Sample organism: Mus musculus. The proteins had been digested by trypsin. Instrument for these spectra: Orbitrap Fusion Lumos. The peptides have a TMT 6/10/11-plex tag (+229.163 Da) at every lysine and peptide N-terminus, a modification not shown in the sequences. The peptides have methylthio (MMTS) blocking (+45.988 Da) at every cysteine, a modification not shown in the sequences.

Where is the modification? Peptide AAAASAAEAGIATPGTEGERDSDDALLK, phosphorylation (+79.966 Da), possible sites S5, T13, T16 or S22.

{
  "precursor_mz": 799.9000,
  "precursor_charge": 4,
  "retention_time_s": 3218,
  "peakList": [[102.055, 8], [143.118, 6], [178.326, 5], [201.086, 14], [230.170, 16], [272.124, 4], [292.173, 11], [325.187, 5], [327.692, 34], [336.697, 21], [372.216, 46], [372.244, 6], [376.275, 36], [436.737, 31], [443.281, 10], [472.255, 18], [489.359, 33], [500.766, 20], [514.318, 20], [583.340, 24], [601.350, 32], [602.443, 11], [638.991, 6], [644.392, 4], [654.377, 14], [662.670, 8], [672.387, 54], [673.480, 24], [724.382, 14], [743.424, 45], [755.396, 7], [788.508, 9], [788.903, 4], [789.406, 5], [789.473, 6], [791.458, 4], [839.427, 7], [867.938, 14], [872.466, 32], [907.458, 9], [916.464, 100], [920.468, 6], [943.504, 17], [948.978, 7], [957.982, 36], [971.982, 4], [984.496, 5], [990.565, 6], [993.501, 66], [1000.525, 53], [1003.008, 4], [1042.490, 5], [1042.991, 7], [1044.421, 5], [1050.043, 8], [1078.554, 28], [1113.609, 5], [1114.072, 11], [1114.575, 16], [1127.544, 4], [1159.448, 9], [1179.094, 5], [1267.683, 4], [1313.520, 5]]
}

The modification is on T13: AAAASAAEAGIAT(+79.97)PGTEGERDSDDALLK. The ions y(13)++ at 839.427, y(14)++ at 867.938 and y(15)++ at 916.464 fit T13 and not T16. b(6) at 672.387, b(7) at 743.424 and b(10) at 1000.525 can be explained by T13 but not by S5. What is seen for y(11)++ at 724.382, y(14)++ at 867.938 and y(15)++ at 916.464 fits T13 and does not fit S22.

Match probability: 99%
Peaks accounted for: 102.055 -> imm E; 201.086 -> int AE; 230.170 -> intact tag; 272.124 -> int AAE; 372.244 -> b(2); 376.275 -> y(1); 443.281 -> b(3); 489.359 -> y(2); 514.318 -> b(4); 583.340 -> b(5)-H2O; 601.350 -> b(5); 602.443 -> y(3); 644.392 -> a(6); 654.377 -> b(6)-H2O; 672.387 -> b(6); 673.480 -> y(4); 724.382 -> y(11)++; 743.424 -> b(7); 788.508 -> y(5); 788.903 -> y(12)++; 789.406 -> y(12)++ 13C; 839.427 -> y(13)++; 867.938 -> y(14)++; 872.466 -> b(8); 907.458 -> y(15)-H2O++; 916.464 -> y(15)++; 943.504 -> b(9); 957.982 -> y(16)-H3PO4++; 990.565 -> y(7); 993.501 -> y(17)-H3PO4++; 1000.525 -> b(10); 1042.490 -> y(17)++; 1042.991 -> y(17)++ 13C; 1050.043 -> y(18)-H3PO4++; 1078.554 -> y(19)-H3PO4++; 1113.609 -> b(11); 1114.072 -> y(20)-H3PO4++; 1114.575 -> y(20)-H3PO4++ 13C; 1127.544 -> y(19)++; 1267.683 -> b(13)-H3PO4